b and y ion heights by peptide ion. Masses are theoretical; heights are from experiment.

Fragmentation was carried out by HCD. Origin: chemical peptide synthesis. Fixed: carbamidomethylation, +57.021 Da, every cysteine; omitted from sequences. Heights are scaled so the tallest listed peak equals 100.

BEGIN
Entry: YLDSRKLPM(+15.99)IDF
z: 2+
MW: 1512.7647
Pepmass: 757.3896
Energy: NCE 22
mass 674.850 | intensity 100 | id b11^2+
mass 617.337 | intensity 33 | id b10^2+
mass 638.285 | intensity 33 | id y5
mass 876.494 | intensity 33 | id b7
END

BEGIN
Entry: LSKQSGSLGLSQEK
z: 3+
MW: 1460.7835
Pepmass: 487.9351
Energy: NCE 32
mass 661.352 | intensity 100 | id y6
mass 491.246 | intensity 48 | id y4
mass 688.362 | intensity 22 | id b7
mass 604.330 | intensity 19 | id y5
mass 674.857 | intensity 11 | id y13^2+
mass 774.436 | intensity 11 | id y7
mass 276.155 | intensity 10 | id y2
mass 1005.521 | intensity 7 | id y10
mass 201.123 | intensity 6 | id b2
mass 404.214 | intensity 6 | id y3
mass 631.341 | intensity 6 | id y12^2+
mass 858.468 | intensity 6 | id b9
mass 387.721 | intensity 5 | id y7^2+
mass 601.330 | intensity 4 | id b6
mass 861.468 | intensity 4 | id y8
mass 147.113 | intensity 3 | id y1
mass 457.277 | intensity 3 | id b4
mass 658.346 | intensity 3 | id b13^2+
mass 918.489 | intensity 3 | id y9
mass 1133.580 | intensity 3 | id y11
mass 302.669 | intensity 2 | id y5^2+
mass 344.685 | intensity 2 | id b7^2+
mass 544.309 | intensity 2 | id b5
END

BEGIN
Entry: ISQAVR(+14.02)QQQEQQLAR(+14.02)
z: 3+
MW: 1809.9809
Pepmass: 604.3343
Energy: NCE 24
mass 849.456 | intensity 100 | id y14^2+
mass 805.940 | intensity 85 | id y13^2+
mass 741.910 | intensity 79 | id y12^2+
mass 706.392 | intensity 37 | id y11^2+
mass 656.858 | intensity 27 | id y10^2+
mass 758.416 | intensity 18 | id y6
mass 201.123 | intensity 17 | id b2
mass 629.373 | intensity 17 | id y5
mass 501.314 | intensity 13 | id y4
mass 527.294 | intensity 12 | id b9^2+
mass 591.815 | intensity 11 | id b10^2+
mass 886.474 | intensity 10 | id y7
mass 373.256 | intensity 8 | id y3
mass 400.219 | intensity 7 | id b4
mass 463.264 | intensity 7 | id b8^2+
mass 260.172 | intensity 6 | id y2
mass 655.844 | intensity 5 | id b11^2+
mass 719.873 | intensity 5 | id b12^2+
mass 329.182 | intensity 4 | id b3
mass 669.404 | intensity 4 | id b6
mass 925.521 | intensity 4 | id b8
mass 189.135 | intensity 3 | id y1
mass 443.741 | intensity 3 | id y7^2+
mass 499.287 | intensity 3 | id b5
mass 315.190 | intensity 2 | id y5^2+
mass 399.235 | intensity 2 | id b7^2+
mass 507.770 | intensity 2 | id y8^2+
mass 571.799 | intensity 2 | id y9^2+
mass 776.416 | intensity 2 | id b13^2+
mass 1053.580 | intensity 2 | id b9
mass 335.206 | intensity 1 | id b6^2+
mass 379.711 | intensity 1 | id y6^2+
mass 811.934 | intensity 1 | id b14^2+
mass 1014.533 | intensity 1 | id y8
mass 1182.623 | intensity 1 | id b10
END

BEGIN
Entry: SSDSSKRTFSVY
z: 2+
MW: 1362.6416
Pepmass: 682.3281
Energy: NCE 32
mass 591.791 | intensity 100 | id b11^2+
mass 182.081 | intensity 85 | id y1
mass 175.071 | intensity 73 | id b2
mass 542.257 | intensity 70 | id b10^2+
mass 537.783 | intensity 55 | id y9^2+
mass 290.098 | intensity 44 | id b3
mass 281.150 | intensity 43 | id y2
mass 987.526 | intensity 43 | id y8
mass 595.296 | intensity 38 | id y10^2+
mass 996.474 | intensity 38 | id b9
mass 1074.558 | intensity 37 | id y9
mass 772.399 | intensity 36 | id y6
mass 638.812 | intensity 35 | id y11^2+
mass 1083.506 | intensity 35 | id b10
mass 900.494 | intensity 34 | id y7
mass 498.741 | intensity 30 | id b9^2+
mass 1189.585 | intensity 30 | id y10
mass 748.358 | intensity 21 | id b7
mass 377.130 | intensity 19 | id b4
mass 1182.575 | intensity 17 | id b11
mass 849.406 | intensity 14 | id b8
mass 425.207 | intensity 5 | id b8^2+
mass 464.162 | intensity 5 | id b5
mass 494.267 | intensity 5 | id y8^2+
mass 368.182 | intensity 4 | id y3
mass 515.250 | intensity 3 | id y4
mass 374.683 | intensity 2 | id b7^2+
mass 1276.617 | intensity 2 | id y11
END

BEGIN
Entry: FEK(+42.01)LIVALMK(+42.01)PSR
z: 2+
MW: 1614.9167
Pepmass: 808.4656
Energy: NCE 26
mass 943.539 | intensity 100 | id y8
mass 844.471 | intensity 82 | id y7
mass 447.224 | intensity 81 | id b3
mass 1056.623 | intensity 75 | id y9
mass 1169.708 | intensity 43 | id y10
mass 359.204 | intensity 40 | id y3
mass 560.308 | intensity 39 | id b4
mass 773.434 | intensity 36 | id y6
mass 660.350 | intensity 34 | id y5
mass 529.309 | intensity 23 | id y4
mass 673.392 | intensity 23 | id b5
mass 843.497 | intensity 15 | id b7
mass 277.118 | intensity 5 | id b2
mass 772.460 | intensity 5 | id b6
mass 1339.813 | intensity 5 | id y11
mass 956.582 | intensity 4 | id b8
END